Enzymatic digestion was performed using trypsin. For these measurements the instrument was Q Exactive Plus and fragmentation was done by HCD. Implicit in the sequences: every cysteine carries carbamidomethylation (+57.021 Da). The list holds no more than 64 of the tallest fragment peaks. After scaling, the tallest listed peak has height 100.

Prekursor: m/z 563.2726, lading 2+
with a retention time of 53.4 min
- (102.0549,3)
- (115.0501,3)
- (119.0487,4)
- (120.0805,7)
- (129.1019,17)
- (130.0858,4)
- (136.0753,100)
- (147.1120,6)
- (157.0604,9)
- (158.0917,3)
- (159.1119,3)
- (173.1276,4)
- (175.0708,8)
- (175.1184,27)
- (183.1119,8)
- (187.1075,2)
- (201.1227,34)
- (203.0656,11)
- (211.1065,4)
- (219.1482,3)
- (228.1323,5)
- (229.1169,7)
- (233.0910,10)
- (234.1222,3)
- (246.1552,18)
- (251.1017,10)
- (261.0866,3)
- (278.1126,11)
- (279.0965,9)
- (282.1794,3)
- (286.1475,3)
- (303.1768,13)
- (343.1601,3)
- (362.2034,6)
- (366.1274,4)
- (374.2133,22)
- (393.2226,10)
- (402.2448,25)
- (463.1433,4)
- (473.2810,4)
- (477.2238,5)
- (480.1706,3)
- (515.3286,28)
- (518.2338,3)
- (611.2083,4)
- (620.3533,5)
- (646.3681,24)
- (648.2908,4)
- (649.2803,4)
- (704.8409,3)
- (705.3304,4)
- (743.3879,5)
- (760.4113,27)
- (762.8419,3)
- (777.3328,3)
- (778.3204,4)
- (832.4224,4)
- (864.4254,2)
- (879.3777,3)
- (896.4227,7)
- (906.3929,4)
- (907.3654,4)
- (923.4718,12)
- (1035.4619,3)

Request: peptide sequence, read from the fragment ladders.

Precursor record: m/z 563.2726 | charge 2+ | neutral mass 1124.531 Da.

We read the y series from the C-terminus, starting from water plus a proton (19.018):
y1 175.1184: +156.1006 = R
y2 303.1768: +128.0584 = Q
y3 402.2448: +99.0680 = V
y4 515.3286: +113.0838 = L/I
y5 646.3681: +131.0395 = M
y6 760.4113: +114.0432 = N
y7 923.4718: +163.0605 = Y
Last y -> MH+ (whole peptide): 202.07 = possibly A + M, or D + S

The b-ion series, read from the N-terminus, with a start of 1.007 (one proton):
b2 203.0656: +202.0583 = possibly A + M, or D + S
b3 366.1274: +163.0618 = Y
b4 480.1706: +114.0432 = N
b5 611.2083: +131.0377 = M

Partial sequence: <gap 202.0583>YNMLVQR. L = Leu or Ile.

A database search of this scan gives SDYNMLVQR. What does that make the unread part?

202.0583 Da is SD, whose residues add up to 202.059.
Its calculated mass is 1124.528 Da, and the precursor gives 1124.531.

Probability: 0.99
Fragment matches: 136.0753 Y immonium | 158.0917 y1-NH3 | 175.0708 a2 | 175.1184 y1 | 203.0656 b2 | 228.1323 internal-VQ | 251.1017 internal-DY-CO | 278.1126 internal-YN | 279.0965 internal-DY | 286.1475 y2-NH3 | 303.1768 y2 | 366.1274 b3 | 402.2448 y3 | 463.1433 b4-NH3 | 480.1706 b4 | 515.3286 y4 | 611.2083 b5 | 646.3681 y5 | 743.3879 y6-NH3 | 760.4113 y6 | 923.4718 y7